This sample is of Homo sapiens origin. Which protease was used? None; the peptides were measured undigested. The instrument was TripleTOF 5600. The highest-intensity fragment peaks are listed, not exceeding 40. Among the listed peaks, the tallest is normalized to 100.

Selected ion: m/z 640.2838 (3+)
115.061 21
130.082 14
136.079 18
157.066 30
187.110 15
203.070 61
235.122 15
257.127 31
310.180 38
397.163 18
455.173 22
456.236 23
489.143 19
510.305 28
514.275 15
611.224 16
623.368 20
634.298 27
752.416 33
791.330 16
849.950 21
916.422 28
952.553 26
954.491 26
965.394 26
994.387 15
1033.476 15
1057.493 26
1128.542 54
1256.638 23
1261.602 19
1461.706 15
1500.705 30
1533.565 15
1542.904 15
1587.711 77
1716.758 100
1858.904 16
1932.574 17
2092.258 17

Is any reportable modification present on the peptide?
None to report.

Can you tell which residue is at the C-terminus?
K, that is, lysine.

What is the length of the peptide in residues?
17 residues long.

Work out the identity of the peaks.
310.180 [y2 +YK]; 510.305 [y4 +TV]; 623.368 [y5 +L]; 752.416 [y6 +E]; 954.491 [y8 +SD]; 1057.493 [y9 +C]; 1128.542 [y10 +A]; 1256.638 [y11 +K]; 1500.705 [y13 +DE]; 1587.711 [y14 +S]; 1716.758 [y15 +E]; 916.422 [y16 2+ +D]; 203.070 [b2 +SD]; 791.330 [b7]; 965.394 [b9 +AC]; 130.082 [y1-NH3]; 634.298 [parent-H2O 3+]; 136.079 [immonium Y]

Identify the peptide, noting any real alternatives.
SDESDEKACSDELTVYK [0.99]

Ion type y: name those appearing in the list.
y2, y4, y5, y6, y8, y9, y10, y11, y13, y14, y15 and y16.

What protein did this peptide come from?
Sortilin-related receptor (SORL1, Q92673), residues 1541 to 1557.